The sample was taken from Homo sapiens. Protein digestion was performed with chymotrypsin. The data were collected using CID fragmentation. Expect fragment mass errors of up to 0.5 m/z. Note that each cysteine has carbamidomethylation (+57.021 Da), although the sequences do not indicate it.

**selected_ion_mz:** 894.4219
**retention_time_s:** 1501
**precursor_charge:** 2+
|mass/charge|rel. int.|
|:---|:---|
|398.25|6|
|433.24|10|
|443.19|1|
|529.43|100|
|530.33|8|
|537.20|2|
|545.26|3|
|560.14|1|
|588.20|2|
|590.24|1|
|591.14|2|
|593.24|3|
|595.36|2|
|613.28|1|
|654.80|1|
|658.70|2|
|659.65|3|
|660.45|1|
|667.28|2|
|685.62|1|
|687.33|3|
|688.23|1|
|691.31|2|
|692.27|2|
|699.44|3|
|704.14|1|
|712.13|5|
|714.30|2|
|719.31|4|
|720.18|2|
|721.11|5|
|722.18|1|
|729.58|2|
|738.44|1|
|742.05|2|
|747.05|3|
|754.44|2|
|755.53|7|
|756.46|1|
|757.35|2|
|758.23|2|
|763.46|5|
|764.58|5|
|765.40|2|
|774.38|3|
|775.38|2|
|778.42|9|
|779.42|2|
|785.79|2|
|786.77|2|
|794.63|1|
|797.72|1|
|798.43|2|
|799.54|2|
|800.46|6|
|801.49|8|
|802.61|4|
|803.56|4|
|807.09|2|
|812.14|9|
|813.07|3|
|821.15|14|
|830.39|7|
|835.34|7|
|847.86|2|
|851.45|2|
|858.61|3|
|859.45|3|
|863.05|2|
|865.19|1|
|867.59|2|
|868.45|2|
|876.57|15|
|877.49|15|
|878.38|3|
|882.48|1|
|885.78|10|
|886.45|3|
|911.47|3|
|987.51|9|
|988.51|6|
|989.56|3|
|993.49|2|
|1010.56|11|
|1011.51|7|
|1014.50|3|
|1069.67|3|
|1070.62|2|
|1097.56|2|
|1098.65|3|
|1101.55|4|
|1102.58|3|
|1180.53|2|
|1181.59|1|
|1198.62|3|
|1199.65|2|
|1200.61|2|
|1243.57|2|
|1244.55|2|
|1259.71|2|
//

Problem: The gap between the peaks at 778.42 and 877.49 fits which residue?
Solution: The residue matching the gap of 99.07 is valine (V), residue mass 99.07.

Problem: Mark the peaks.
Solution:
y9	778.42
y10 +V	877.49
y11 +H	1014.50
y12 +S	1101.55
b6	687.33
b7 +S	774.38
b8 +H	911.47
b9 +V	1010.56
b10 +S	1097.56
b11 +T	1198.62
b17(2+)	821.15
y10-H2O	859.45
b17-H2O(2+)	812.14
parent-H2O(2+)	885.78
b6 iso1	688.23
b7 iso1	775.38
y9 iso1	779.42
y10 iso1	878.38
b9 iso1	1011.51
y12 iso1	1102.58
b11 iso1	1199.65

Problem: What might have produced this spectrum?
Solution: NTEDKVSHVSTGGGASLE - confident, 99%

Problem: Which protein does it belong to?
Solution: Phosphoglycerate kinase 1 (PGK1, P00558), residues 384 to 401 (other genes whose proteins hold it: 1).

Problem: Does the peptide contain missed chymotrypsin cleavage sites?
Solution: Missed cleavage count: 1; located after L17.

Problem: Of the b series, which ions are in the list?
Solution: b6, b7, b8, b9, b10, b11 and b17.